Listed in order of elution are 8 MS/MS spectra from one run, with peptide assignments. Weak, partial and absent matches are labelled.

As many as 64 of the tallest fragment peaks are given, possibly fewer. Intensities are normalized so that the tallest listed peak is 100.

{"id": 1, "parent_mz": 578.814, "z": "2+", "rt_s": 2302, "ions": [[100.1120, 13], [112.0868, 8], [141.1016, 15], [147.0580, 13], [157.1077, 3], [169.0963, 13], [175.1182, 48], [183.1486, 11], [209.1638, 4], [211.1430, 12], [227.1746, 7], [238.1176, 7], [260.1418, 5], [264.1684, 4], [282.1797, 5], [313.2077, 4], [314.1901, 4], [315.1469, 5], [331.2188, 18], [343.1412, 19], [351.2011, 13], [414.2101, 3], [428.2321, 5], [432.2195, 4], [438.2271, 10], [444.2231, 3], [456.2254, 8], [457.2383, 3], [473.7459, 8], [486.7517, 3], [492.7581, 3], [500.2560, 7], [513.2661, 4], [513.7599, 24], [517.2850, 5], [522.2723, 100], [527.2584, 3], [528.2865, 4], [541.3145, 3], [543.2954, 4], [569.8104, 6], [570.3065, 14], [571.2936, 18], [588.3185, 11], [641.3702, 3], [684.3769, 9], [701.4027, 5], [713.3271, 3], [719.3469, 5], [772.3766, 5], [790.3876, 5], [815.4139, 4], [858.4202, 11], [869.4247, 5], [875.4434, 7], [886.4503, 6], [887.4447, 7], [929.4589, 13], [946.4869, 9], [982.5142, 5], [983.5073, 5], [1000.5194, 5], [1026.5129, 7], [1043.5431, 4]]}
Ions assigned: 175.1182: y1 +R, 331.2188: y2 +R, 517.2850: y4 +GE, 588.3185: y5 +A, 701.4027: y6 +I, 351.2011: y6^2, 875.4434: y7 +C[Propionamide], 438.2271: y7^2, 946.4869: y8 +A, 473.7459: y8^2, 1043.5431: y9 +P, 522.2723: y9^2, 211.1430: b2 +IP, 282.1797: b3 +A, 456.2254: b4 +C[Propionamide], 982.5142: b9, 157.1077: y1-H2O, 313.2077: y2-H2O, 314.1901: y2-NH3, 500.2560: y4-NH3, 571.2936: y5-NH3, 684.3769: y6-NH3, 858.4202: y7-NH3, 929.4589: y8-NH3, 1026.5129: y9-NH3, 513.2661: y9-H2O^2, 513.7599: y9-NH3^2, 264.1684: b3-H2O, 183.1486: a2, 428.2321: a4, 569.8104: p-H2O^2, 570.3065: p-NH3^2, 141.1016: PA-CO internal, 169.0963: PA internal, 343.1412: PAC[Propionamide] internal, 414.2101: AGER internal, 527.2584: PAC[Propionamide]IA internal, 112.0868: Imm-R-NH3
Top candidate: IPAC[Propionamide]IAGERR
Conf.: 90%
PTMs: propionamide on C4 | Formula: C48H85N17O14S | Calculated monoisotopic mass: 1155.6183 Da | Neutral mass: 1155.613 Da | Stretches of unproven order: G7-E8

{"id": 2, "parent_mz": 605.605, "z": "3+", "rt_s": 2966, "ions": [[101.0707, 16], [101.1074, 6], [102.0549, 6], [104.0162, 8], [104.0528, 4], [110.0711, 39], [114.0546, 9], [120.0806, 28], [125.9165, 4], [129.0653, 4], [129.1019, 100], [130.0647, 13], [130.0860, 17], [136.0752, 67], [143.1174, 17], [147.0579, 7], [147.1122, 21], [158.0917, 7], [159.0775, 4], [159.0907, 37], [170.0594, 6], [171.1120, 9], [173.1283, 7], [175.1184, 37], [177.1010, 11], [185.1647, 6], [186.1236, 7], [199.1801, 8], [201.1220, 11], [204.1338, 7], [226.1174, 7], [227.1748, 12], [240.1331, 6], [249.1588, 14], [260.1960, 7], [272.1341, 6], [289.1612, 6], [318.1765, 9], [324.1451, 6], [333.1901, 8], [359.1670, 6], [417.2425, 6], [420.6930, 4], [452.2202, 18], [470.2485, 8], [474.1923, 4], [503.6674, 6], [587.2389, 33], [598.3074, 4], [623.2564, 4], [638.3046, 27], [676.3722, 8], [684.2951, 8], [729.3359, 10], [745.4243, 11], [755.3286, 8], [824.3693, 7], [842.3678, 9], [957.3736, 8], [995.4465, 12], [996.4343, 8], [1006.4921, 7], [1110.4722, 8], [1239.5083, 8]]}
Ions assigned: 175.1184: y1 +R, 289.1612: y2 +N, 452.2202: y3 +Y, 638.3046: y4 +W, 824.3693: y5 +W, 995.4465: y8 +GGG, 1110.4722: y9 +D, 1239.5083: y10 +E, 158.0917: y1-NH3, 272.1341: y2-NH3, 240.1331: b2-NH3, 120.0806: b2-H2O^2, 101.1074: a1, 101.0707: Imm-Q, 102.0549: Imm-E, 136.0752: Imm-Y, 159.0907: Imm-W
Top candidate: KQCSKEDGGGWWYNR at M+1
Conf.: 99%
PTMs: none | Formula: C79H112N24O24S | Calculated monoisotopic mass: 1812.8002 Da | From protein: Fibrinogen beta chain (FGB, P02675) | Residues: 422-436 | Neutral mass: 1813.793 Da (M+1 peak) | Stretches of unproven order: K1-K5

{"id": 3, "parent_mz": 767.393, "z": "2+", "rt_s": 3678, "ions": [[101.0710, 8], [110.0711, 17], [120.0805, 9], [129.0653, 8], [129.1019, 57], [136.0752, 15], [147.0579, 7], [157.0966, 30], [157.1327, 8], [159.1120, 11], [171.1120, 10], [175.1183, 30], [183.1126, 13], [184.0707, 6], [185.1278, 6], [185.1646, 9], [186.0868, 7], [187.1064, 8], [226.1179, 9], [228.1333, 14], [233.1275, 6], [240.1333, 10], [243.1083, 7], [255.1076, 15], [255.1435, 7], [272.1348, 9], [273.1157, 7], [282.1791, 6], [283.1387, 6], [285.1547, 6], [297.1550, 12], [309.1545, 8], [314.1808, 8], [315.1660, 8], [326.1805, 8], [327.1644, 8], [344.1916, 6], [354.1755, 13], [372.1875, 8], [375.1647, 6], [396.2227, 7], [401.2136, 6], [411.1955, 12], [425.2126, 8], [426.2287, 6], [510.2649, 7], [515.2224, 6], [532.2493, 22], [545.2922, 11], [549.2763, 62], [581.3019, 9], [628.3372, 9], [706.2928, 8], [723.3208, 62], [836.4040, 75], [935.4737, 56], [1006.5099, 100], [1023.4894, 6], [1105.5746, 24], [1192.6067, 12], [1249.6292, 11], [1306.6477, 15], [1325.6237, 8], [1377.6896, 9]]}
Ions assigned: 175.1183: y1 +R, 549.2763: y4 +PYN, 723.3208: y5 +C[Propionamide], 836.4040: y6 +L, 935.4737: y7 +V, 1006.5099: y8 +A, 1105.5746: y9 +V, 1192.6067: y10 +S, 1249.6292: y11 +G, 1306.6477: y12 +G, 1377.6896: y13 +A, 157.0966: b2 +GV, 228.1333: b3 +A, 285.1547: b4 +G, 272.1348: y2-NH3, 532.2493: y4-NH3, 706.2928: y5-NH3, 411.1955: b6-H2O, 510.2649: b7-H2O, 581.3019: b8-H2O, 129.1019: a2, 101.0710: AG-CO internal, 129.0653: AG internal, 159.1120: SV-CO internal, 171.1120: VA internal, 186.0868: AGG internal, 187.1064: SV internal, 273.1157: AGGS internal, 315.1660: GSVA internal, 375.1647: PYN internal, 136.0752: Imm-Y
Top candidate: GVAGGSVAVLC[Propionamide]PYNR
Conf.: 90%
PTMs: propionamide on C11 | Formula: C66H108N20O20S | Calculated monoisotopic mass: 1532.7769 Da | From protein: Polymeric immunoglobulin receptor (PIGR, P01833) | Residues: 361-375 | Neutral mass: 1532.771 Da | Stretches of unproven order: G1-V2, P12-N14

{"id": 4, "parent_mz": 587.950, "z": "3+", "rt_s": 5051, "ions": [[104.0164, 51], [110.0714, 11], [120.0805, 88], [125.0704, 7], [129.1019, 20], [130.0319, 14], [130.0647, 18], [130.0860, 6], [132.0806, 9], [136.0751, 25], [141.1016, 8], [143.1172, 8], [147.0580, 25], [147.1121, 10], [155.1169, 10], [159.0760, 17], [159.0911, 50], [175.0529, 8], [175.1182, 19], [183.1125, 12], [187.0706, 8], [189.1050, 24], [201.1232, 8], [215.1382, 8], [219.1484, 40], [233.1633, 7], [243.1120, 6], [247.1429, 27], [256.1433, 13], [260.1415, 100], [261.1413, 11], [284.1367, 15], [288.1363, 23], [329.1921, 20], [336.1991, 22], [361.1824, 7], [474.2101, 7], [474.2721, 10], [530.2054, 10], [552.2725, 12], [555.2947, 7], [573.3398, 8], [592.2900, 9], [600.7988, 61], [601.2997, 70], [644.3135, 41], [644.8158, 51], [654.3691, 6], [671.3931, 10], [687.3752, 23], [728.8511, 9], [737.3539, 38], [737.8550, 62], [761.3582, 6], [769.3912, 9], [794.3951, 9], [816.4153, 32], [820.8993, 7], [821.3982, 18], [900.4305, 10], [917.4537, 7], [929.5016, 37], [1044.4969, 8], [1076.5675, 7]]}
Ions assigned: 816.4153: y14^2, 552.2725: b9^2, 600.7988: b10^2 +P, 592.2900: b10-NH3^2, 288.1363: a2, 120.0805: Imm-F, 159.0911: Imm-W, 601.2997: b10^2+i
Top candidate: EWPVSSFNRPFPNSP at M+1
Conf.: 40%
Other contenders: something unlisted - 60%
Neutral mass: 1760.828 Da (M+1 peak)

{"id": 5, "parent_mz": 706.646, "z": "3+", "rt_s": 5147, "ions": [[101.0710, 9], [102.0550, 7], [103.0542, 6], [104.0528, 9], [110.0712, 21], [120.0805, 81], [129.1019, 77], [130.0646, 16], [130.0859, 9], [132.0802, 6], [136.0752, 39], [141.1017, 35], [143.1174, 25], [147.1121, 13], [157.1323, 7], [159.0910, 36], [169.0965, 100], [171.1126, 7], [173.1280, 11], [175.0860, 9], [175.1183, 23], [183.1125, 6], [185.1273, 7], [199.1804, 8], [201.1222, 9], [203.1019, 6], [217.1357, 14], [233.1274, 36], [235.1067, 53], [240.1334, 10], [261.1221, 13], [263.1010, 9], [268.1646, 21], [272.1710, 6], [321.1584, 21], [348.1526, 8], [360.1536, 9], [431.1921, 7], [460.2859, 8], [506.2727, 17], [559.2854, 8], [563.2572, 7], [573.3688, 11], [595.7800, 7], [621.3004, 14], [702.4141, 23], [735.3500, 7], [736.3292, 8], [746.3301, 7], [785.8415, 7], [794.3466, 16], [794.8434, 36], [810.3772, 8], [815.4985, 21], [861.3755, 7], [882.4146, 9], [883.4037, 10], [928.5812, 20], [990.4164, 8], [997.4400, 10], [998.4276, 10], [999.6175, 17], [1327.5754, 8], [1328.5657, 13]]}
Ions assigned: 147.1121: y1 +K, 736.3292: y6, 883.4037: y7 +F, 998.4276: y8 +D, 1328.5657: y11 +SGW, 794.8434: y13^2 +PY, 263.1010: b2 +DF, 360.1536: b3 +P, 431.1921: b4 +A, 129.1019: y1-H2O, 130.0859: y1-NH3, 785.8415: y13-H2O^2, 235.1067: a2, 268.1646: PAV internal, 348.1526: PYS internal, 120.0805: Imm-F, 136.0752: Imm-Y, 159.0910: Imm-W
Top candidate: DFPAVPYSGWDFNDGK[Lactyl]CK
Conf.: 65%
Other contenders: something unlisted - 35%
Neutral mass: 2116.916 Da

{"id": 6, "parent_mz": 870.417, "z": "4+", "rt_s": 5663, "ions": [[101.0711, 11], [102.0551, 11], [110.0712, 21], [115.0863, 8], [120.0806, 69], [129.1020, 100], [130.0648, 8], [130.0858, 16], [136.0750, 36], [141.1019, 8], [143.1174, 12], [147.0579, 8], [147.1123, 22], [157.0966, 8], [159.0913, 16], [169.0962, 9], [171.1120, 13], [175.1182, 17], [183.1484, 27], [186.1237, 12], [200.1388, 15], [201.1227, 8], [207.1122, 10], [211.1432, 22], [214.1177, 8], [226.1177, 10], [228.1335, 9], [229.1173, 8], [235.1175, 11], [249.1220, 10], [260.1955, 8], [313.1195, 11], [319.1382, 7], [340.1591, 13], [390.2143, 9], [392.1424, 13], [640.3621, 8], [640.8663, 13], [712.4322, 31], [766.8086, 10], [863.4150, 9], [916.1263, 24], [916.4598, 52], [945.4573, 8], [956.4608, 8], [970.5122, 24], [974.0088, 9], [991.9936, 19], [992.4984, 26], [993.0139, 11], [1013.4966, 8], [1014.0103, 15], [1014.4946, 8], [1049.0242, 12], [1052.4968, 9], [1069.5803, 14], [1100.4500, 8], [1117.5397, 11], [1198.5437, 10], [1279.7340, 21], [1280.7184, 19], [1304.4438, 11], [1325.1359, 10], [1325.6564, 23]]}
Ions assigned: 147.1123: y1 +K, 260.1955: y2 +I, 712.4322: y6, 970.5122: y8 +EE, 1069.5803: y9 +V, 1279.7340: y11 +PL, 640.3621: y11^2, 1100.4500: b19^2, 129.1020: y1-H2O, 130.0858: y1-NH3, 147.0579: a1, 214.1177: AAA internal, 340.1591: PQN internal, 392.1424: FDE internal, 101.0711: Imm-Q, 102.0551: Imm-E, 110.0712: Imm-H, 120.0806: Imm-F, 136.0750: Imm-Y
Top candidate: C[Propionamide]CAAADPHECYAKVFDEFKPLVEEPQNLIK
Conf.: 30%
Other contenders: something unlisted - 70%
Neutral mass: 3477.639 Da

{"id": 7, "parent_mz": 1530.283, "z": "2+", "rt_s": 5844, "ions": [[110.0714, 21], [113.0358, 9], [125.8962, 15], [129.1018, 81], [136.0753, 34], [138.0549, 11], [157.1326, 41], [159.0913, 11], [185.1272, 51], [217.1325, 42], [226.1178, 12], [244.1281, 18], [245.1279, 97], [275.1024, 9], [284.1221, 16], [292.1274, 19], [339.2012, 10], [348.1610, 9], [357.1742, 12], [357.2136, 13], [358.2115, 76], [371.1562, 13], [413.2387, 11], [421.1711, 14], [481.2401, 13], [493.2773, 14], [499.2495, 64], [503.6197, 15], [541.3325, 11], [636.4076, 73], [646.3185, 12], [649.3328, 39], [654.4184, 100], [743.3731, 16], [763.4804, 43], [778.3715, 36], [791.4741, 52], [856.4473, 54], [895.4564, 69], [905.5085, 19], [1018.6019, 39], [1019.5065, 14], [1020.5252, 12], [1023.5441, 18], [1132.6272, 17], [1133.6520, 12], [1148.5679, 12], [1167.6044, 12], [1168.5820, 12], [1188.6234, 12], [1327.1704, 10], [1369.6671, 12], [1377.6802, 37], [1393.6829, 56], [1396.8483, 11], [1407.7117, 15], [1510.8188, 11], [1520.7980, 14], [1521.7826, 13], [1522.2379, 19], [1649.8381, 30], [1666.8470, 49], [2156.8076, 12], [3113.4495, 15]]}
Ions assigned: 895.4564: y7, 1023.5441: y8 +K, 1167.6044: y10 +GS, 1393.6829: y12 +PE, 185.1272: b2 +AI, 413.2387: b4 +LD, 541.3325: b5 +K, 654.4184: b6 +L, 791.4741: b7 +H, 905.5085: b8 +N, 1018.6019: b9 +L, 1132.6272: b10 +N, 1666.8470: b14, 357.1742: y3-H2O, 636.4076: b6-H2O, 1649.8381: b14-NH3, 157.1326: a2, 763.4804: a7, 1521.7826: p-NH3^2, 217.1325: FP-CO internal, 244.1281: DK internal, 245.1279: FP internal, 284.1221: PEG internal, 292.1274: YQ internal, 357.2136: LDK internal, 358.2115: PFI internal, 371.1562: PEGS internal, 421.1711: YQE internal, 499.2495: PEGSK internal, 649.3328: PFIYQ internal, 778.3715: PFIYQE internal, 110.0714: Imm-H, 136.0753: Imm-Y, 159.0913: Imm-W
Top candidate: AILDKLHNLNSNWFPEGSKPFIYQEV
Conf.: 90%
PTMs: none | Formula: C143H211N35O40 | Calculated monoisotopic mass: 3058.5553 Da | From protein: Alpha-amylase 1A (AMY1A, P0DUB6) | Residues: 224-249 | Neutral mass: 3058.551 Da | Stretches of unproven order: A1-I2, L3-D4, S11-F14, P15-E16, G17-S18, P20-V26

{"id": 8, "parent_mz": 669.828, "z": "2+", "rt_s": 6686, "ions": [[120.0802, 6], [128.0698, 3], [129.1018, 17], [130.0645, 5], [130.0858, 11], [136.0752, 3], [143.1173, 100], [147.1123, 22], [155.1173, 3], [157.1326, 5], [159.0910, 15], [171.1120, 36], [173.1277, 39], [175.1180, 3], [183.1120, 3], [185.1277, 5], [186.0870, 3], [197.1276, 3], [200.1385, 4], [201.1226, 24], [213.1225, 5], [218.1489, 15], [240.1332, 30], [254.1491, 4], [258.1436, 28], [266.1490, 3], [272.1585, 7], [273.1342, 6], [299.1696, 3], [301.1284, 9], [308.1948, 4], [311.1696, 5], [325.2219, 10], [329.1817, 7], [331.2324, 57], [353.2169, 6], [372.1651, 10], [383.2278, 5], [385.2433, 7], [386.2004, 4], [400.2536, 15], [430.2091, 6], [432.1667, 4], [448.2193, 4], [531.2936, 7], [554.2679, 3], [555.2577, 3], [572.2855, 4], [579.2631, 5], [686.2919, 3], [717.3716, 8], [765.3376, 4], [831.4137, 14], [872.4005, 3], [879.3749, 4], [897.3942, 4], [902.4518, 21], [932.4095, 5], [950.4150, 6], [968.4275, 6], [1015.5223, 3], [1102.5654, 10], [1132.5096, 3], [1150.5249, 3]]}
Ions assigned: 147.1123: y1 +K, 218.1489: y2 +A, 331.2324: y3 +L, 897.3942: y7, 968.4275: y8 +A, 171.1120: b2 +GI, 258.1436: b3 +S, 129.1018: y1-H2O, 130.0858: y1-NH3, 200.1385: y2-H2O, 201.1226: y2-NH3, 448.2193: y4-H2O, 1150.5249: y10-H2O, 240.1332: b3-H2O, 353.2169: b4-H2O, 143.1173: a2, 157.1326: LA-CO internal, 185.1277: LA internal, 186.0870: AN internal, 254.1491: SLA-H2O internal, 272.1585: SLA internal, 273.1342: NW-CO internal, 299.1696: LAN internal, 301.1284: NW internal, 372.1651: ANW internal, 385.2433: ISLA internal, 386.2004: SLAN internal, 432.1667: NWM internal, 159.0910: Imm-W
Top candidate: GISLANWMC[Dioxidation]LAK
Conf.: 65%
Other contenders: GISLANW[Dioxidation]MCLAK - 15%; GISLANWM[Dioxidation]CLAK - 10%
These differ only in where the modification sits.
From protein: Lysozyme C (LYZ, P61626) | Residues: 40-51 | Neutral mass: 1337.641 Da

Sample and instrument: Species listed for the study: Mycobacterium tuberculosis and Homo sapiens. The sample: extract: FASP tryptic digest. Digest: trypsin. MS instrument: Q Exactive | fragmentation: HCD.